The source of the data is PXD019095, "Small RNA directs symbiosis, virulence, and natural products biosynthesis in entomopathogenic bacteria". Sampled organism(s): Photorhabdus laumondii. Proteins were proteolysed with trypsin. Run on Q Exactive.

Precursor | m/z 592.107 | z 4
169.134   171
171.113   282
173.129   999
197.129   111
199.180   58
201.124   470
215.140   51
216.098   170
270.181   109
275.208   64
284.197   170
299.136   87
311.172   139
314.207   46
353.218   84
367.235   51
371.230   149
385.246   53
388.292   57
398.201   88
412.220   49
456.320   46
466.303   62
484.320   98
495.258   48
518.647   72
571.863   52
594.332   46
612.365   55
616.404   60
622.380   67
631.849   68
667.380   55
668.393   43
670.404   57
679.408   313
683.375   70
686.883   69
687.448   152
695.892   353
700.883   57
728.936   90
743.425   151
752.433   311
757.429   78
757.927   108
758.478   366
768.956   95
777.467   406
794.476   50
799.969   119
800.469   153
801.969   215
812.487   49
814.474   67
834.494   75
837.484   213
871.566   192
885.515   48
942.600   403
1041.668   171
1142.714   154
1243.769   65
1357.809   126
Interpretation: SLIGIITNPVNTTVAIAAEVLKK (0.99)
Mods: none; Molecular formula: C107H189N27O32; Theoretical neutral mass: 2364.3992 Da; Share of listed intensity explained: 69%; Bond coverage: 18 of 22; Protein: Malate dehydrogenase (mdh, Q7MYW9); Location: 112-134; Protein's organism: Photorhabdus laumondii; Order taken from the database: S1-L2, I6-T7, E19-V20
Fragment ions: 275.208 y2; 388.292 y3; 616.404 y5; 687.448 y6; 758.478 y7; 871.566 y8; 942.600 y9; 1041.668 y10; 1142.714 y11; 571.863 y11²⁺; 1243.769 y12; 622.380 y12²⁺; 1357.809 y13; 679.408 y13²⁺; 728.936 y14²⁺; 777.467 y15²⁺; 518.647 y15³⁺; 834.494 y16²⁺; 201.124 b2; 314.207 b3; 371.230 b4; 484.320 b5; 812.487 b8; 768.956 y15-NH3²⁺; 353.218 b4-H2O; 466.303 b5-H2O; 794.476 b8-H2O; 173.129 a2; 456.320 a5; 169.134 PV-CO internal; 171.113 IG internal; 197.129 PV internal; 215.140 IT internal; 216.098 TN internal; 284.197 LIG internal; 311.172 NPV internal; 385.246 GIIT internal; 412.220 TNPV internal